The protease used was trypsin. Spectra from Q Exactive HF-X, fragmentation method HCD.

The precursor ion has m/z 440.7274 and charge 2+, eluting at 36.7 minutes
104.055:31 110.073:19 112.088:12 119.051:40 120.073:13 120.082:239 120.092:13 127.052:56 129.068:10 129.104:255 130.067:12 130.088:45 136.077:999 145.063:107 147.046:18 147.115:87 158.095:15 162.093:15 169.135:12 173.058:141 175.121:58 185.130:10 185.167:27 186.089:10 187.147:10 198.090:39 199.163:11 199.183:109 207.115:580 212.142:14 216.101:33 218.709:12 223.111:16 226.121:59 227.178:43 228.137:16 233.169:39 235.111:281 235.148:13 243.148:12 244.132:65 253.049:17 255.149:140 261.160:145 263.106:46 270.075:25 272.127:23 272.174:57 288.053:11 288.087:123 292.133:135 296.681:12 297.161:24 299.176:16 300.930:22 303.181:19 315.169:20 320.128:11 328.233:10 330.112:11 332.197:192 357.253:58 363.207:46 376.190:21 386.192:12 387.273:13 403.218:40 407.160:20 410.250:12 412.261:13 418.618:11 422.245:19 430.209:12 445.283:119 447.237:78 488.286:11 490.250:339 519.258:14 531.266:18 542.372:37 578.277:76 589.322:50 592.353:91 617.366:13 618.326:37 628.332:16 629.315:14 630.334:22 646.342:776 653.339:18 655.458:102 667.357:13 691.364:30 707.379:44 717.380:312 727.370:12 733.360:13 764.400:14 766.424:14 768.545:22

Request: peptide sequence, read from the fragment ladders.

The precursor is at m/z 440.7274, its charge is 2+, and its neutral mass is 879.440 Da.

y ions read from the C-terminal end; the starting point is water plus a proton (19.018):
y1 175.121: +156.103 = R
y2 272.174: +97.053 = P
y3 403.218: +131.044 = M
y4 490.250: +87.032 = S
y5 589.322: +99.072 = V
y6 646.342: +57.020 = G
y7 717.380: +71.038 = A
Last y ion to whole peptide (MH+): 163.07 = Y

b ladder, starting at 1.007 for a proton, read from the N-terminus:
b2 235.111: +234.104 = maybe A + Y, or F + S, or H + P; order not shown
b3 292.133: +57.022 = G

matched_peptide = YAGVSMPR; calculated_mass = 879.427 Da.

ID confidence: 0.99
Annotated peaks: y1 +R (175.121) | y2 +P (272.174) | y3 +M (403.218) | y4 +S (490.250) | y5 +V (589.322) | y6 +G (646.342) | y7 +A (717.380) | b2 +YA (235.111) | b3 +G (292.133) | y1-NH3 (158.095) | y2-NH3 (255.149) | y3-NH3 (386.192) | y6-H2O (628.332) | y6-NH3 (629.315) | a2 (207.115) | internal AG (129.068) | internal GVS-H2O (226.121) | internal AGV (228.137) | internal GVS (244.132) | internal AGVS (315.169) | immonium M (104.055) | immonium R-NH3 (112.088) | immonium Y (136.077)
Likely interfering peptide: MKDGVVIMNASR, 3+, precursor 440.90. Ions: y4 (447.237) | b5 (531.266) | y5 (578.277) | b6 (630.334) | y6 (691.364)